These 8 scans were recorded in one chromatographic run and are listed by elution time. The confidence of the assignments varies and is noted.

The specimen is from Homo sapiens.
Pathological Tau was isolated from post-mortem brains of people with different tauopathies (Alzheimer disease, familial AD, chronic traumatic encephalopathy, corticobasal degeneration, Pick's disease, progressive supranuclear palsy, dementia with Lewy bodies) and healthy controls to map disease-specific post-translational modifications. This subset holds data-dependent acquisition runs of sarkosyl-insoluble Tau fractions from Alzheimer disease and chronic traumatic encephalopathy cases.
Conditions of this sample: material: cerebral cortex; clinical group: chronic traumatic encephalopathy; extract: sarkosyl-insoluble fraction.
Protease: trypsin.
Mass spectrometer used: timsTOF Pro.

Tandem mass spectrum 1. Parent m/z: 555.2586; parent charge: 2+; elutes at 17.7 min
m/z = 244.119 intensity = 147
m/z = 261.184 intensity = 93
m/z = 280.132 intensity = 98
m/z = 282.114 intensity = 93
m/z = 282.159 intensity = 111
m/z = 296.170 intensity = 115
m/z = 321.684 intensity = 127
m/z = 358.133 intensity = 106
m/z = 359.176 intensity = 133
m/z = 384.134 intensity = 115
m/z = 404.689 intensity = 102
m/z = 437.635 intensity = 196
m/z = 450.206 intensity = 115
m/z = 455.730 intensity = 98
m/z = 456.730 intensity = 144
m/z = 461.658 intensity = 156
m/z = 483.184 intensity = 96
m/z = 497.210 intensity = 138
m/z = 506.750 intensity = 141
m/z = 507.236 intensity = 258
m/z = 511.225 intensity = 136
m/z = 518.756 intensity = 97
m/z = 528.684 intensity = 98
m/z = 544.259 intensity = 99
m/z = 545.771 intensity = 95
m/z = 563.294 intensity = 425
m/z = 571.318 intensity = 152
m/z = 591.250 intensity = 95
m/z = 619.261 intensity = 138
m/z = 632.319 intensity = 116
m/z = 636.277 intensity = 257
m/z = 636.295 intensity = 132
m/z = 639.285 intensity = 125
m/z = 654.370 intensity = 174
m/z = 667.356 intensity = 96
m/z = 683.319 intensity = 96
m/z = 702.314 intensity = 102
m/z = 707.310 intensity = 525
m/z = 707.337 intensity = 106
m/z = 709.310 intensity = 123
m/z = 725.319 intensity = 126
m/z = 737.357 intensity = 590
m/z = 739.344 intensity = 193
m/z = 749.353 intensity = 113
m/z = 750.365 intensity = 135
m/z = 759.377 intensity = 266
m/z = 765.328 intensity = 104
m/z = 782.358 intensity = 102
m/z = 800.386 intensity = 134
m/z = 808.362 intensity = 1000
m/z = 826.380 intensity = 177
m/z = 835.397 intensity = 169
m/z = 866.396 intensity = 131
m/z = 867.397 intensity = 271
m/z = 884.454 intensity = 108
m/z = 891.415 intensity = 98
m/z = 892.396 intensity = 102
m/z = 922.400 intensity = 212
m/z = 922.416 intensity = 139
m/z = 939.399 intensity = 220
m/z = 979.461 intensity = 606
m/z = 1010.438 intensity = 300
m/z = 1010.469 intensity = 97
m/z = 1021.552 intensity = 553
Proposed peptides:
1) VAMTAEAC[Propionamide]SR [99%]
Intensity explained: 25%; Bonds covered: 6 of 9; Protein match: TNF receptor-associated factor 2 (TRAF2, Q12933); Order not fixed by the main ion series: A7-R10
Identified fragments:
- y4, 507.236
- y5 +E, 636.277
- y6 +A, 707.310
- y7 +T, 808.362
- y7^2, 404.689
- y8 +M, 939.399
- y9 +A, 1010.438
- y5-NH3, 619.261
- y9-NH3^2, 497.210

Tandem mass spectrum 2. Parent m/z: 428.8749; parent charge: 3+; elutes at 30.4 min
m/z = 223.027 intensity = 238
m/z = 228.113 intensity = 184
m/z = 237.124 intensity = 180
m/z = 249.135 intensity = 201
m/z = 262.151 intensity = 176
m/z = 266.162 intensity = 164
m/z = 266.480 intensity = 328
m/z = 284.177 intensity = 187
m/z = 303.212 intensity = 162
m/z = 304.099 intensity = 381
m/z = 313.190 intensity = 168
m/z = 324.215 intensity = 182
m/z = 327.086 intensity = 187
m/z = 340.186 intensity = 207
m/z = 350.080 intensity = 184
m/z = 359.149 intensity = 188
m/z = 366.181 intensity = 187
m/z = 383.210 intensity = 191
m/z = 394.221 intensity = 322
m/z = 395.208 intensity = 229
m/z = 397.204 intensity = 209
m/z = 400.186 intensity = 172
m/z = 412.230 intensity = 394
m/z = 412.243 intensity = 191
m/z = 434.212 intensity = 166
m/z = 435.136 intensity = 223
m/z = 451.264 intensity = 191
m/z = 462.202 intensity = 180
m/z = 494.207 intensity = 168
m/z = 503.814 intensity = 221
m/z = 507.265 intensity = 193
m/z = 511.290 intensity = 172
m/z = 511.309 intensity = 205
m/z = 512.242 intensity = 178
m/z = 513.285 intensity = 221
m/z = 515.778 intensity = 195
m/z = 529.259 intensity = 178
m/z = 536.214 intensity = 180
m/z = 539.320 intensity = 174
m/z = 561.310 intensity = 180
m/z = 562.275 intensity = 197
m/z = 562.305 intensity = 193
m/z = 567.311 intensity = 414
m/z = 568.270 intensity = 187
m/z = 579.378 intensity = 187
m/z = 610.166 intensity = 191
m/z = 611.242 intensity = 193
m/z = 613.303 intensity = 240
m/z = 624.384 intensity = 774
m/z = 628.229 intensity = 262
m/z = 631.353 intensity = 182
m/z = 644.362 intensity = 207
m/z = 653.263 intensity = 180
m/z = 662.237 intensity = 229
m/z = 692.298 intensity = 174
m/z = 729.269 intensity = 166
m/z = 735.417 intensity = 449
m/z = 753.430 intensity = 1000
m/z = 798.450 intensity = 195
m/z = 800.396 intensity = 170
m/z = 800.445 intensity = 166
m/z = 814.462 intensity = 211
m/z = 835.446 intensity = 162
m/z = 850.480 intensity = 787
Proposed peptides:
1) C[Propionamide]EMPELVQHK [99%]
Intensity explained: 37%; Bonds covered: 7 of 9; Protein match: Cytoskeleton-associated protein 5 (CKAP5, Q14008); Order not fixed by the main ion series: C1-E2, H9-K10
Identified fragments:
- y2 +HK, 284.177
- y3 +Q, 412.230
- y4 +V, 511.290
- y5 +L, 624.384
- y6 +E, 753.430
- y7 +P, 850.480
- b2 +C[Propionamide]E, 304.099
- b3 +M, 435.136
- y2-H2O, 266.162
- y3-H2O, 394.221
- y3-NH3, 395.208
- y6-H2O, 735.417
- internal-PEL, 340.186
- internal-PELVQ, 567.311

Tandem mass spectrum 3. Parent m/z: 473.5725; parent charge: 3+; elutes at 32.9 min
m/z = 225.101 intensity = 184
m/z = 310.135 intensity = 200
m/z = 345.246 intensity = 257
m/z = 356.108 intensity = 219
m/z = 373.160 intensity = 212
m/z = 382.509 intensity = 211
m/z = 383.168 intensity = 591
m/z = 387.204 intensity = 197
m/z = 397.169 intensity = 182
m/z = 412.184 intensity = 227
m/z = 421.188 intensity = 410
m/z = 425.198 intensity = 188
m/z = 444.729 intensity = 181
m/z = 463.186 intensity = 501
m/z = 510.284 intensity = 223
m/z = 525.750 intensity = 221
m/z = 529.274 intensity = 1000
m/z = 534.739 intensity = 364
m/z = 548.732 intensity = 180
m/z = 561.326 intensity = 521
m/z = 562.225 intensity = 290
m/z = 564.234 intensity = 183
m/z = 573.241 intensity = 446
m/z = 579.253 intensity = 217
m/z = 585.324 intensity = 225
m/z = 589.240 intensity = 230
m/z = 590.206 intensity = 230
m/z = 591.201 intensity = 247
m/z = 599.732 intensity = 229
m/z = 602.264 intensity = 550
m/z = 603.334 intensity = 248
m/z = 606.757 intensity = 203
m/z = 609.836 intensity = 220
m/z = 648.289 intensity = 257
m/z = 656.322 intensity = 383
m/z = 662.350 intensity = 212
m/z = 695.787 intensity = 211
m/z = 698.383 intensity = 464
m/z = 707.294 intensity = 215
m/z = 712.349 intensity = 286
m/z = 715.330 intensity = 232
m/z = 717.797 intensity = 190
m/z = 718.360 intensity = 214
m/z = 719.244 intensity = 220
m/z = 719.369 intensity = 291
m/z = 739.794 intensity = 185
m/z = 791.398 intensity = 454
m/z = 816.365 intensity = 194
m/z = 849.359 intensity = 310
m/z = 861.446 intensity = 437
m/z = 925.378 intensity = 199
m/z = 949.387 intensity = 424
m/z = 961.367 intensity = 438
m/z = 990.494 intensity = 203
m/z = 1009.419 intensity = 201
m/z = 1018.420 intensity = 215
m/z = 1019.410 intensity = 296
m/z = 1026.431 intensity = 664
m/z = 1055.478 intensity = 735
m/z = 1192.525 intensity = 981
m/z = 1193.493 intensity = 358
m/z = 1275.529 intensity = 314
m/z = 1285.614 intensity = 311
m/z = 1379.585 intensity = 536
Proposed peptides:
1) LIHC[Propionamide]YDEEVVK [90%]
Intensity explained: 14%; Bonds covered: 5 of 10; Protein match: C-Jun-amino-terminal kinase-interacting protein 3 (MAPK8IP3, Q9UPT6); Order not fixed by the main ion series: C4-Y5, V9-K11
Identified fragments:
- y3 +VVK, 345.246
- y5 +EE, 603.334
- y6 +D, 718.360
- y8 +C[Propionamide]Y, 1055.478
- y9 +H, 1192.525
- b6, 816.365
- y5-H2O, 585.324

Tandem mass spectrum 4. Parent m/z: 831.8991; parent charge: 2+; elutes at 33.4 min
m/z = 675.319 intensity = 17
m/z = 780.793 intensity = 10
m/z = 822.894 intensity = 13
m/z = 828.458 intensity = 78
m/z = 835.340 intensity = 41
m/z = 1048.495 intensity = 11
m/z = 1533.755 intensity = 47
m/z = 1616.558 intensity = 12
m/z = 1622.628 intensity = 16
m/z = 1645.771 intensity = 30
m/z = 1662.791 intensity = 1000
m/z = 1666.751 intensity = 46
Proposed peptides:
1) EYRPC[Propionamide]DPQLVSER [60%]
2) another sequence or form [40%]
Identified fragments:
- y7, 828.458
- y12, 1533.755
- b6, 835.340
- precursor-H2O^2, 822.894
- precursor, 1662.791

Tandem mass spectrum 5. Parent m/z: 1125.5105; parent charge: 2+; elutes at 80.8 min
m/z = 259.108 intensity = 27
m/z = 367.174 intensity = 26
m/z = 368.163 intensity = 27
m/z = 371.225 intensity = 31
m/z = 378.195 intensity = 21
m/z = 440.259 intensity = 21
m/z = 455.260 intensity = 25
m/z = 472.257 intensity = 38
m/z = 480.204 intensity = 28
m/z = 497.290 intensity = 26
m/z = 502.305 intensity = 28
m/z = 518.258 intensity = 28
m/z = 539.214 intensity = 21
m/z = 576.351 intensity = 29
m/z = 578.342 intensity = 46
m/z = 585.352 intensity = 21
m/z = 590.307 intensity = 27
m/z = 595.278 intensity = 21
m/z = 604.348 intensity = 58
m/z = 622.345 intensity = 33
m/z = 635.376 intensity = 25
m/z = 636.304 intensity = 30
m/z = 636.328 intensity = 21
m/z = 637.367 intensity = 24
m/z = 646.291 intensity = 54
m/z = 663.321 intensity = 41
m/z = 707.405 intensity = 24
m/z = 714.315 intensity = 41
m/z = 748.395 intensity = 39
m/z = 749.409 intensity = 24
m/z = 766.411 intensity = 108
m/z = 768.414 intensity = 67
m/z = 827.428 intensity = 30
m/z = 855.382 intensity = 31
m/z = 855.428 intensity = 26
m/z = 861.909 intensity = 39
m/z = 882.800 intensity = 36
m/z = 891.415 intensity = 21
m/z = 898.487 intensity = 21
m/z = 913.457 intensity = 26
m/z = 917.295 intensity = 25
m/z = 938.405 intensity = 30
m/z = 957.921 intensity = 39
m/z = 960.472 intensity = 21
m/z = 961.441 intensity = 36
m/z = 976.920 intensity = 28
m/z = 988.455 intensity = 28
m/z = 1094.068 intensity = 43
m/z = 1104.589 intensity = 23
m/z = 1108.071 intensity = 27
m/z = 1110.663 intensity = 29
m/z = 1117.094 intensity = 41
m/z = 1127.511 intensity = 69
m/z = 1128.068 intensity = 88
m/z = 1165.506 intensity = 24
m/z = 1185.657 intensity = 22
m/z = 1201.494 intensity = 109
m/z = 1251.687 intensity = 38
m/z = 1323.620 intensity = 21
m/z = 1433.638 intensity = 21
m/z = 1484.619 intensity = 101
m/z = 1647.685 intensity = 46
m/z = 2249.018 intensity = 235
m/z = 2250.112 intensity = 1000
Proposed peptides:
1) FQLTLYPDATEGEAYADMSK [90%]
Intensity explained: 16%; Bonds covered: 5 of 19; Protein match: Intermembrane lipid transfer protein VPS13C (VPS13C, Q709C8); Order not fixed by the main ion series: F1-L5, P7-A9, T10-A14, Y15-A16, D17-K20
Identified fragments:
- y4, 480.204
- y6 +YA, 714.315
- y11, 1201.494
- y14 +PDA, 1484.619
- y15 +Y, 1647.685
- b6, 766.411
- b2-NH3, 259.108
- b4-H2O, 472.257
- b6-H2O, 748.395
- b8-H2O, 960.472

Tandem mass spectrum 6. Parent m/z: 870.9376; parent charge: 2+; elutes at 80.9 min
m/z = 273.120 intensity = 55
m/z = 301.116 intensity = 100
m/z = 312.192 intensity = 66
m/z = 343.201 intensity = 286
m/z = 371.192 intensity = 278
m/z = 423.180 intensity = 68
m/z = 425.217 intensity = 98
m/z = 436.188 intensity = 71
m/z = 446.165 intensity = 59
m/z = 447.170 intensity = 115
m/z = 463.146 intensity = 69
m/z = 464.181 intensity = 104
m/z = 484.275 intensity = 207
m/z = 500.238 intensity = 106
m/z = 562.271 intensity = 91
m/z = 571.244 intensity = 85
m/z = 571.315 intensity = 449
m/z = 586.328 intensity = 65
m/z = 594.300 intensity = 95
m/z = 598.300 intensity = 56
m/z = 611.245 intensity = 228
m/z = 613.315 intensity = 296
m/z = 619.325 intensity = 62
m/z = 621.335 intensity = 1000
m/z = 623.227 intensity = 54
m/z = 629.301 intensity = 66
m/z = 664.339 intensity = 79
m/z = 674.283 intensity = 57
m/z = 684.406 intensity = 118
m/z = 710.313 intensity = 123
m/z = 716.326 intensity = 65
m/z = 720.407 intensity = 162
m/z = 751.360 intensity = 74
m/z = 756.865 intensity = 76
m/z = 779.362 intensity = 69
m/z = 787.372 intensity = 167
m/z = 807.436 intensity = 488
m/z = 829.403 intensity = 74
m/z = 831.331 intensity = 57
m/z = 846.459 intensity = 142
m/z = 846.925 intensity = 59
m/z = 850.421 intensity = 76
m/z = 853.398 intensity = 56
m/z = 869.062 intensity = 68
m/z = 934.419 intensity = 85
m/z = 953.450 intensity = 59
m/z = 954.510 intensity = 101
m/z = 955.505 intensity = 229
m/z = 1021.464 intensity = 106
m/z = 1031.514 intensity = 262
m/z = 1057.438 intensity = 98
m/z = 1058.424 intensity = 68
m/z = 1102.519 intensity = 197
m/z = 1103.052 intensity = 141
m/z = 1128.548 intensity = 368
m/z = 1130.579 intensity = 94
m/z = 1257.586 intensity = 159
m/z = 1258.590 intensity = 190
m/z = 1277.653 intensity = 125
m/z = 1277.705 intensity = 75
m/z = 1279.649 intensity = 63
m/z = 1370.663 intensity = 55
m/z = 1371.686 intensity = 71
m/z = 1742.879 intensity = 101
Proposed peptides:
1) AADIIEC[Propionamide]FSVPVSYR [99%]
Intensity explained: 45%; Bonds covered: 8 of 14; Protein match: Receptor-type tyrosine-protein phosphatase T (PTPRT, O14522); Order not fixed by the main ion series: A1-I4, P11-V12, S13-R15
Identified fragments:
- y3 +SYR, 425.217
- y5 +PV, 621.335
- y6 +V, 720.407
- y7 +S, 807.436
- y8 +F, 954.510
- y9 +C[Propionamide], 1128.548
- y10 +E, 1257.586
- y10^2, 629.301
- y11 +I, 1370.663
- b4, 371.192
- b5 +I, 484.275
- b6 +E, 613.315
- b7 +C[Propionamide], 787.372
- b8 +F, 934.419
- b9 +S, 1021.464
- b10-H2O, 1102.519
- y10 iso1, 1258.590

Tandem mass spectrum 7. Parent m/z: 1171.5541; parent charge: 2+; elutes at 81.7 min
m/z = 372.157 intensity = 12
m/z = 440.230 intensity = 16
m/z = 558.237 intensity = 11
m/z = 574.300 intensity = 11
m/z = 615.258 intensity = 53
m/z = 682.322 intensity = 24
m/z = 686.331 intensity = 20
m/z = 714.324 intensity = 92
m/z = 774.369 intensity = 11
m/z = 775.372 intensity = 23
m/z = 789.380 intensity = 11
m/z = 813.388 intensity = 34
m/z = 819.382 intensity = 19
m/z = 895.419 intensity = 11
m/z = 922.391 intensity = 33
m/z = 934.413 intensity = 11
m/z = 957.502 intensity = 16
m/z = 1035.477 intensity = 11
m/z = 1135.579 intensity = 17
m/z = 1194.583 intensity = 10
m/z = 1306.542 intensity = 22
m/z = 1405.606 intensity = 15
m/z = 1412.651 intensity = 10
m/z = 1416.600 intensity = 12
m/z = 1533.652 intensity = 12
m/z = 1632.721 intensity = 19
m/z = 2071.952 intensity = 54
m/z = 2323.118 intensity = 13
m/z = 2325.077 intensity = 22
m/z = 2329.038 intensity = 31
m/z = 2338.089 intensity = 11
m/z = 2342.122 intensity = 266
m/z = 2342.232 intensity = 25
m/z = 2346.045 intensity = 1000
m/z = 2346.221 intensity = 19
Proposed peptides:
1) TLGNVTYMSQVLIQC[Propionamide]AGSEEK [60%]
2) another sequence or form [40%]
Identified fragments:
- y8, 922.391
- y9 +I, 1035.477
- b11, 1194.583
- precursor, 2342.122

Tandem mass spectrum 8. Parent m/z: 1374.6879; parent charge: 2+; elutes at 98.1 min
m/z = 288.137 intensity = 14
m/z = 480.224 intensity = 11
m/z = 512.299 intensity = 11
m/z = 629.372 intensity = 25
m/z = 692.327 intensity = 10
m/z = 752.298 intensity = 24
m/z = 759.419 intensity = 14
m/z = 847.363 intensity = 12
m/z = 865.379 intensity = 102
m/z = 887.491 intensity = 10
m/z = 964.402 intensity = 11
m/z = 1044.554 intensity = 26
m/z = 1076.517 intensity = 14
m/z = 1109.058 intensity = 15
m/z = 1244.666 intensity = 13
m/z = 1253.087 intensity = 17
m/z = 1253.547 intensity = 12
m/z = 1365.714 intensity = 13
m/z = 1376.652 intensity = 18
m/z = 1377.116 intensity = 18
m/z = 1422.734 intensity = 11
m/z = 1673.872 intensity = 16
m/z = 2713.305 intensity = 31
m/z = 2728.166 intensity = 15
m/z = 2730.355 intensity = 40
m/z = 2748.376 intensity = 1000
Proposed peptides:
1) C[Propionamide]LADDYIPISAALSSLGTQEVNQLR [90%]
Intensity explained: 17%; Bonds covered: 7 of 24; Protein match: Sorting nexin-32 (SNX32, Q86XE0); Order not fixed by the main ion series: C1-L2, A3-Y6, P8-I9, S10-S14, S15-L16, G17-E20, V21-R25
Identified fragments:
- y5, 629.372
- y9, 1044.554
- y11 +SL, 1244.666
- y16, 1673.872
- b2 +C[Propionamide]L, 288.137
- b6, 752.298
- b7 +I, 865.379
- y4-H2O, 512.299
- b7-H2O, 847.363
- precursor-H2O^2, 1365.714